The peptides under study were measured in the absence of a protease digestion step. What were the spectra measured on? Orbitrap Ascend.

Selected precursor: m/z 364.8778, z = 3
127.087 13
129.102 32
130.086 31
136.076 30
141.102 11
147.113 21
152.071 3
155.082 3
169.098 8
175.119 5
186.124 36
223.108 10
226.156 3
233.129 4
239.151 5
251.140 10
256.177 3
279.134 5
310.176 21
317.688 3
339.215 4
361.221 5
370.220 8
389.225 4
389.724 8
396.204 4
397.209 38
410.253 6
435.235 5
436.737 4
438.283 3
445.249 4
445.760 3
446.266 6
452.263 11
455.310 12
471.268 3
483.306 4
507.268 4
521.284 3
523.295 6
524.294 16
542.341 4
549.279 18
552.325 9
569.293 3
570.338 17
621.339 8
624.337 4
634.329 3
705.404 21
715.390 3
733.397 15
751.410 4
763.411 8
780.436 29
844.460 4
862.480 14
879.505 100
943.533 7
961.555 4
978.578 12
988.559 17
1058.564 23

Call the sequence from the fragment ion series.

Taking the precursor at m/z 364.8778 with its charge of 3+, we get a neutral mass of 1091.612 Da.

From the C-terminus, the y series, with water plus one proton (19.018) as its origin:
y1 147.113: +128.095 = K
y2 310.176: +163.063 = Y
y3 397.209: +87.033 = S
y5 624.337: +227.128 = a gap that may be A + R, or L/I + N, or Q + V (this step gives no order)
y6 780.436: +156.099 = R
y7 879.505: +99.069 = V
y8 978.578: +99.073 = V
From the final y ion to the whole peptide (MH+): 114.04 = N

Combined: NVVR{227.128}SYK. These steps give only the mass of each gap.

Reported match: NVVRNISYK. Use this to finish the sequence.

Gap 227.128 -> NI (227.127)
The peptide's calculated mass is 1091.609 Da.

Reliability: 99%
Peaks accounted for:
129.102,y1-H2O
130.086,y1-NH3
136.076,Y immonium
147.113,y1
186.124,a2
256.177,VR internal
310.176,y2
370.220,VRN internal
397.209,y3
452.263,b4-NH3
471.268,RNIS internal
483.306,VRNI internal
624.337,y5
763.411,y6-NH3
780.436,y6
862.480,y7-NH3
879.505,y7
961.555,y8-NH3
978.578,y8